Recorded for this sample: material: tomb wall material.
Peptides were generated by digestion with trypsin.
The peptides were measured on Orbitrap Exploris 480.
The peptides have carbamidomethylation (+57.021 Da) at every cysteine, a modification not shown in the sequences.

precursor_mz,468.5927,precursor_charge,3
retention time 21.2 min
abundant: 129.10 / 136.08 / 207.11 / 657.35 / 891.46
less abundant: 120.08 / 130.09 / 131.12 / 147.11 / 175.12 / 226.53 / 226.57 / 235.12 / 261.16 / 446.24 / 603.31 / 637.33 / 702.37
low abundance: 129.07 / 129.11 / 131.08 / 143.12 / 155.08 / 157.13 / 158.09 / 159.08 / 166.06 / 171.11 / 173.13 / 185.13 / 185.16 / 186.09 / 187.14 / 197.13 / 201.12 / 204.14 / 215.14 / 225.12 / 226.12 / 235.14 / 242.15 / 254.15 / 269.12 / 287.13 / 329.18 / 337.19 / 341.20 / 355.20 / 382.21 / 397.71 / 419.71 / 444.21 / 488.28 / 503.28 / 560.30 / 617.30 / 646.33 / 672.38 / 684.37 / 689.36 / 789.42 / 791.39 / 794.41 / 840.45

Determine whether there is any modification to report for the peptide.
No reportable modification.

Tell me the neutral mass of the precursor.
1402.756 Da = 3 × (m/z − 1.00728).

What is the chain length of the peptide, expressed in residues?
13 residues.

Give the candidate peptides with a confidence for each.
1) IQGTIPHPVQGEK [99%]

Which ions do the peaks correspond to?
mz,ion
657.35,y6
129.10,y1-H2O
891.46,y8
147.11,y1
446.24,y8++
130.09,y1-NH3
637.33,y12-NH3++
225.12,b2-NH3
242.15,b2
560.30,y5
397.71,y7++
287.13,int(QGT)
269.12,int(QGT-H2O)
329.18,y6++
444.21,y4-NH3
794.41,y7
382.21,b4-H2O

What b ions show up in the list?
b2.